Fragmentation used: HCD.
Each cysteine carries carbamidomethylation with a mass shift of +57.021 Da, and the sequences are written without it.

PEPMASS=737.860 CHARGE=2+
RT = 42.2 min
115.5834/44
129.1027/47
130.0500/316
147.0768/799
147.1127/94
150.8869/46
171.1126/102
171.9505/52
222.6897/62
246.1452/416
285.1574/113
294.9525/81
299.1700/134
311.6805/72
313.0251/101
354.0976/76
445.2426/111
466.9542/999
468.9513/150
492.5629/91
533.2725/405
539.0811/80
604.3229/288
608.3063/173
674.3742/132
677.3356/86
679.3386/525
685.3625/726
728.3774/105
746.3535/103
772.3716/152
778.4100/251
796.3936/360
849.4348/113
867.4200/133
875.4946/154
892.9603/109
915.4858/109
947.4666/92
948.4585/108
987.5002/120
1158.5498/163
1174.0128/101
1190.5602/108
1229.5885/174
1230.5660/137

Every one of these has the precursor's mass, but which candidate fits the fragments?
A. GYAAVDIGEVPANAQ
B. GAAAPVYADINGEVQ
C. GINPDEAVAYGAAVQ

C, peptide GINPDEAVAYGAAVQ. Series b and y, matched ions: 1 for A, 3 for B and 14 for C.

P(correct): 99%
Peak annotations:
147.0768  y1
246.1452  y2
445.2426  y5
608.3063  y6
679.3386  y7
778.4100  y8
849.4348  y9
1190.5602  y12
171.1126  b2
285.1574  b3
796.3936  b8
867.4200  b9
1158.5498  b12
1229.5885  b13
130.0500  y1-NH3
299.1700  y3-H2O